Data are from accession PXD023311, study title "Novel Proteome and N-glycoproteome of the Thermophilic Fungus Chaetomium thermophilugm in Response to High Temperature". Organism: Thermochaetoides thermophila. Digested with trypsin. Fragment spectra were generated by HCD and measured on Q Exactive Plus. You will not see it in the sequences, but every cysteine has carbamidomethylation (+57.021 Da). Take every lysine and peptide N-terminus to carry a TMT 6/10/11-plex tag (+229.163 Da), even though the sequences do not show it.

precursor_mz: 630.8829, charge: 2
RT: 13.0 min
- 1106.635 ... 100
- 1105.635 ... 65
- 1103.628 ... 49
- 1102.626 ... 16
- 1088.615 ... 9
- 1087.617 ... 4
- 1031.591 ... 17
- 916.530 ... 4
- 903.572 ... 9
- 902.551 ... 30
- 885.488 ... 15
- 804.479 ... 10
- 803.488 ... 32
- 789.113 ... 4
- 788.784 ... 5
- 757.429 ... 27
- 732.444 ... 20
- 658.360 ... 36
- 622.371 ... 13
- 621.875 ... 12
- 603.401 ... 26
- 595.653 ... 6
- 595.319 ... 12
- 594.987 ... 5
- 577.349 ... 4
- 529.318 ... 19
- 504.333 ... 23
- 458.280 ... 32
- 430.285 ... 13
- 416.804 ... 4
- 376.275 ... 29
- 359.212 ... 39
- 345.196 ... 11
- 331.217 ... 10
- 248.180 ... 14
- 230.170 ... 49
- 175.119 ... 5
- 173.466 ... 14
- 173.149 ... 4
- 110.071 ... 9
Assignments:
230.17 → whole tag
359.21 → b1
658.36 → b4
458.28 → b2
803.49 → y5
902.55 → y6
376.28 → y1
757.43 → b5
603.40 → y3
504.33 → y2
732.44 → y4
529.32 → b3
885.49 → b6
430.29 → a2
622.37 → precursor-NH3++
621.88 → precursor-H2O++
331.22 → a1
First choice: EVAEVQK (very strong, 99%)
PTMs: only the fixed ones; Calculated monoisotopic mass: 1259.7491 Da; Error: +1.7 ppm; Bond coverage: 6 of 6; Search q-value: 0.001; Protein: UPF0045 protein ECM15-like protein (CTHT_0024790, G0S5M4); Position in protein: 33-39; Protein's organism: Chaetomium thermophilum; Residues whose order the peaks leave open: none